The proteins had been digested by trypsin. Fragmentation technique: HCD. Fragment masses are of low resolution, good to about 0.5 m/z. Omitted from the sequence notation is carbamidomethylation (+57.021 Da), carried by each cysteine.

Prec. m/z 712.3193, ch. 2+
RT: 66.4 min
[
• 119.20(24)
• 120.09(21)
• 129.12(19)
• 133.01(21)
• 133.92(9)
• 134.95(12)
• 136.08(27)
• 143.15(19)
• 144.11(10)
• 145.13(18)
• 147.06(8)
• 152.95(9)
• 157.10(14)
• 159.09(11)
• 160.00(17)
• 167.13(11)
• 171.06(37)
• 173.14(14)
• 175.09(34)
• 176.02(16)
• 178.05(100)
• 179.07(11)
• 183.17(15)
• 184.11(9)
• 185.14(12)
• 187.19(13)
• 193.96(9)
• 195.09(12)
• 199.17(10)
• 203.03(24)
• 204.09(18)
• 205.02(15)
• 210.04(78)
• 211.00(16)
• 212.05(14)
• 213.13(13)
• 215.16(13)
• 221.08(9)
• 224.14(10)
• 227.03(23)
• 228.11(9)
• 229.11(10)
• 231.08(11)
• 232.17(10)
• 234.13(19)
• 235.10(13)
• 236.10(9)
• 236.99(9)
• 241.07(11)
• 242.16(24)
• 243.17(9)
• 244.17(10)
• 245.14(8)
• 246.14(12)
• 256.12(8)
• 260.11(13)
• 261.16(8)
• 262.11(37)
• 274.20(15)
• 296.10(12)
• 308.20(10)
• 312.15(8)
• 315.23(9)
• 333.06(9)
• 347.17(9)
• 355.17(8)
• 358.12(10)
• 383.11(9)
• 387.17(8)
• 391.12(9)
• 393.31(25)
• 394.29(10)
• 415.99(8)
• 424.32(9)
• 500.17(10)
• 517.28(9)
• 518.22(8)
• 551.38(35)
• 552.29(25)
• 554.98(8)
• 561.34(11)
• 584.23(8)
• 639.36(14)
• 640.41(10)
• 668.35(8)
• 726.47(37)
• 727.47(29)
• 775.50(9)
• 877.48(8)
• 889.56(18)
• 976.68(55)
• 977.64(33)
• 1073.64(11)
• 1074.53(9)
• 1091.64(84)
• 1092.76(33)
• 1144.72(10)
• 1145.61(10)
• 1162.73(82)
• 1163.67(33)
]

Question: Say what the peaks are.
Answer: {"1091.64": "y9+", "1162.73": "y10+", "976.68": "y8+", "726.47": "y6+", "262.11": "b2+", "175.09": "y1+", "1092.76": "y9+ isotope", "1163.67": "y10+ isotope", "977.64": "y8+ isotope", "136.08": "imm Y", "393.31": "y3+", "234.13": "a2+", "889.56": "y7+", "157.10": "y1-H2O+", "639.36": "y5+", "246.14": "y2+", "244.17": "b2-H2O+", "517.28": "b5-H2O+", "333.06": "b3+", "315.23": "b3-H2O+"}

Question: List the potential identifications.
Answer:
- TCADSYSFVFAR - 99%

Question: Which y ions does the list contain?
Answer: y1, y2, y3, y5, y6, y7, y8, y9 and y10.